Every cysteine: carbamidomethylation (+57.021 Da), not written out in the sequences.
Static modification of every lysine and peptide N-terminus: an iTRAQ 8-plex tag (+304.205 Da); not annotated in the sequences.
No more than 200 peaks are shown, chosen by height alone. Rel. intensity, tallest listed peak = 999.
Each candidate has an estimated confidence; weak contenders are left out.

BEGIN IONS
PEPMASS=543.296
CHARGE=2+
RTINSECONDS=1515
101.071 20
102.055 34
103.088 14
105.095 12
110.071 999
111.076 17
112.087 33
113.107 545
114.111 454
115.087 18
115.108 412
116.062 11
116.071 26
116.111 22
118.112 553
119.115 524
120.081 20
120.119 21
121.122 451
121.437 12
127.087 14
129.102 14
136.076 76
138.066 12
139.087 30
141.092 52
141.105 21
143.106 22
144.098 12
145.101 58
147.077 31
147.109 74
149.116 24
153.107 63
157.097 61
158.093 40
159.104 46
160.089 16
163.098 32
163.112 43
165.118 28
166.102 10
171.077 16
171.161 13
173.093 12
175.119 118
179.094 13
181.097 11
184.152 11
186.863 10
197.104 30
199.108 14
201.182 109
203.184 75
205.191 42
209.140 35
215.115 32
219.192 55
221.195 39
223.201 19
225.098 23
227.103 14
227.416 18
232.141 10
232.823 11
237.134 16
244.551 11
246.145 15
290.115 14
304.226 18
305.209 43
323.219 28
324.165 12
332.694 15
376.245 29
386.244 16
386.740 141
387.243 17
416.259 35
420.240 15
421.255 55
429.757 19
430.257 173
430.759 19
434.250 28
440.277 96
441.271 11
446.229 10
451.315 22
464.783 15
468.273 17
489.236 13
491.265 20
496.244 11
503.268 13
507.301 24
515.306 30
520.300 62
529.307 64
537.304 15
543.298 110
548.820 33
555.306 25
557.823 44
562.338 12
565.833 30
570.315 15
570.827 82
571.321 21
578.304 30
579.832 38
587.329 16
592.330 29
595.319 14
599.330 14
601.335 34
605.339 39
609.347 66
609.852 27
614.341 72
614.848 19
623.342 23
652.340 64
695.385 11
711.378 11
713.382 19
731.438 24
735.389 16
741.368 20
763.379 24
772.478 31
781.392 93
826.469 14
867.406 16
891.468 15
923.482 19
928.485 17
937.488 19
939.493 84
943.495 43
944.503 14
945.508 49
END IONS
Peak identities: 102.055 (imm E), 112.087 (imm R-NH3), 113.107 (reporter), 114.111 (reporter), 115.108 (reporter), 116.111 (reporter), 118.112 (reporter), 119.115 (reporter), 120.119 (reporter), 121.122 (reporter), 136.076 (imm Y), 158.093 (y1-NH3), 175.119 (y1), 215.115 (y2-NH3), 232.141 (y2), 305.209 (tag ion), 434.250 (b1), 491.265 (y4-NH3), 543.298 (precursor++), 578.304 (b3), 595.319 (y5), 652.340 (y6), 741.368 (b4)
Peptide: EGSYLGR
Match confidence: fairly confident, 90%
Modified residues: only the fixed ones
Molecular formula: C40[13C]7H76N13[15N]O15
Matched intensity: 44%
Order taken from the database: none

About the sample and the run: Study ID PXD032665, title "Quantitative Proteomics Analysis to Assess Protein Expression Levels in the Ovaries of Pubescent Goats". The sample analysed here came from Capra hircus. Experimental condition: strain: Anhui white goat; material: ovary; itraq mix: prepubertal and pubertal ovaries. Cleaved with trypsin. Instrument used: Q Exactive HF.